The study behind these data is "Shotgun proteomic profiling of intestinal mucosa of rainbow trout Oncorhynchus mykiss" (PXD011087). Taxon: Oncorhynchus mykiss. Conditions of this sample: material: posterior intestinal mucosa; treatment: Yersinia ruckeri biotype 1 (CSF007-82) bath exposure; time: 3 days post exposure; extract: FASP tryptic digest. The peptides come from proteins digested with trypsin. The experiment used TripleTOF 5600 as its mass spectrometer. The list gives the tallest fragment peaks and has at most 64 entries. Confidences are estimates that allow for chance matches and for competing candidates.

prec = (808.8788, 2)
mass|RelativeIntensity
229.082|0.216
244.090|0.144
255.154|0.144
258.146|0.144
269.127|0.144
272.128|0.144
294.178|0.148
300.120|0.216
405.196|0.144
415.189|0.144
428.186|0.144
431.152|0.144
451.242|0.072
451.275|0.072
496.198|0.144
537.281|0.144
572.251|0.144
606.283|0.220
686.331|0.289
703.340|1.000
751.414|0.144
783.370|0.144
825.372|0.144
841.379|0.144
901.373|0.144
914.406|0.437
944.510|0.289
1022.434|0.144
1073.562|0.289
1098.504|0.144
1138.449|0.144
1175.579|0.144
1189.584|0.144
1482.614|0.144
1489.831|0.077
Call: [+42.0106]-ADAEDEKLPSGWEK
Assignment confidence: 99%
Modifications: acetylation on the N-terminus; Calculated mass: 1615.7366 Da; Explained intensity: 53%; Bonds covered: 7 of 13; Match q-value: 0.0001; Source protein: Peptidyl-prolyl cis-trans isomerase (A0A8K9UMK2); Residues: 2-15; Organism: Oncorhynchus mykiss; Residues whose order the peaks leave open: A1-D2, E4-D5, K7-L8, G11-K14
Peak identities: b2 229.082; y2-H2O 258.146; a3 272.128; b3 300.120; y9^2+ 537.281; y5 606.283; y12-NH3^2+ 686.331; y6 703.340; b8 914.406; y8 944.510; y9 1073.562; b10 1098.504